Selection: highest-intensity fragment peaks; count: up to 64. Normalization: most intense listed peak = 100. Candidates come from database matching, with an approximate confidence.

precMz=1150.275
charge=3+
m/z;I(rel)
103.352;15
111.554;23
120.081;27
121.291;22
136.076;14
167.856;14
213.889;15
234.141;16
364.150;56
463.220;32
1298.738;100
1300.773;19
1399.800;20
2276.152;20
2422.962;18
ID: EYAVVNLDKLNGFAEGTEVTPELLLETGVISK (confidence 0.60)
Observed mass: 3447.803 Da
Peak assignments: 120.081 (immonium F); 136.076 (immonium Y); 234.141 (y2); 364.150 (b3); 463.220 (b4); 1298.738 (y12); 1399.800 (y13)

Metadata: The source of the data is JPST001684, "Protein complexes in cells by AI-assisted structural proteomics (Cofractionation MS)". The origin of the sample is Bacillus subtilis subsp. subtilis str. 168. Experimental condition: strain: 168. Peptides were generated by digestion with trypsin. The instrument was Q Exactive.